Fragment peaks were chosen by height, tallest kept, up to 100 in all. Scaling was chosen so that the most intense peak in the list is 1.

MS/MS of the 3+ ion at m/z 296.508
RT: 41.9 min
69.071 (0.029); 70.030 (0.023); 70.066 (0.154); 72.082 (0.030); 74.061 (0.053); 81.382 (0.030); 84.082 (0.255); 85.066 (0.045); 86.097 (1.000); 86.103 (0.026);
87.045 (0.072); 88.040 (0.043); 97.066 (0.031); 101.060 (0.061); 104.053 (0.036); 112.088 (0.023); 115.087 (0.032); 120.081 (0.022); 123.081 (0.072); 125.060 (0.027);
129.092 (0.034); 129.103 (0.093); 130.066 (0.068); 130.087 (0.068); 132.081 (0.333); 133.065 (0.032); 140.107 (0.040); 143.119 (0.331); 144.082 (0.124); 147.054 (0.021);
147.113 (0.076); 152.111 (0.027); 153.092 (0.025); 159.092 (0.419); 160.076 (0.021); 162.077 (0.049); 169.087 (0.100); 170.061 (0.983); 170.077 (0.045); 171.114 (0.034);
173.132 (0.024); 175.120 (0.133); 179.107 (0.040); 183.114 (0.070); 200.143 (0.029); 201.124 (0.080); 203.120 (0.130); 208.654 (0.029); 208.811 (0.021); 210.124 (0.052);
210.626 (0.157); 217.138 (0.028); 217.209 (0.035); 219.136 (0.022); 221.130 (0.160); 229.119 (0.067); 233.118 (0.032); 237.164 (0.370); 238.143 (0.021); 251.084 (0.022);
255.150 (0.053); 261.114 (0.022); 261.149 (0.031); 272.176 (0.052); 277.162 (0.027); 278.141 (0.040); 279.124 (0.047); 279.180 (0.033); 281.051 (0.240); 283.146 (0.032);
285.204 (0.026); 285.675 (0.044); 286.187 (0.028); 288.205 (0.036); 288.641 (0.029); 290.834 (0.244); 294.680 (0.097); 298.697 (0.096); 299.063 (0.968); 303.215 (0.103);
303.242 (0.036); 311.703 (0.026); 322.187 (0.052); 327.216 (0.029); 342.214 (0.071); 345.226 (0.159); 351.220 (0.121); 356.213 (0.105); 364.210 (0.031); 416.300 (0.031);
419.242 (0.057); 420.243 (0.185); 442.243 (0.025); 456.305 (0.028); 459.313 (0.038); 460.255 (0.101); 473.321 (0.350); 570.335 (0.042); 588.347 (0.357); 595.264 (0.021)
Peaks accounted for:
147.113	y1
74.061	y1++
303.215	y2
152.111	y2++
416.300	y3
208.654	y3++
473.321	y4
237.164	y4++
588.347	y5
294.680	y5++
351.220	y6++
129.103	y1-H2O
130.087	y1-NH3
285.204	y2-H2O
286.187	y2-NH3
200.143	y3-NH3++
570.335	y5-H2O
285.675	y5-H2O++
342.214	y6-H2O++
272.176	a2
290.834	p-NH3+++
327.216	internal GIR
442.243	internal DGIR
84.082	immonium K-NH3
86.097	immonium L/I
88.040	immonium D
112.088	immonium R-NH3
159.092	immonium W
Suggested sequence: WLDGIRK
Confidence: very strong
Lower-ranked matches: none found
Calculated monoisotopic mass: 886.5025 Da
Backbone bonds with an ion: 6 of 6
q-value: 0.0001
Taxon: Homo sapiens

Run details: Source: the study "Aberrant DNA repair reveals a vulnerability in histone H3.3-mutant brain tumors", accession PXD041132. Sampled organism(s): Homo sapiens. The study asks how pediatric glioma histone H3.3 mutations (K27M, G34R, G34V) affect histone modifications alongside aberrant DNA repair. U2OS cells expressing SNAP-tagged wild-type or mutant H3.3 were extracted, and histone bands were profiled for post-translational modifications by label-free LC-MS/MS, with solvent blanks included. Total extracts run on SDS-PAGE; histone and SNAP-H3.3 bands excised, propionylated, trypsin digested, C8 StageTip cleaned; C18 nanoLC 50-min gradient, Q Exactive HF DDA top10. Conditions of this sample: strain: U2OS; material: cells (histone gel bands from total extract). Digestion enzyme: trypsin. Fragmentation: HCD; instrument: Q Exactive HF.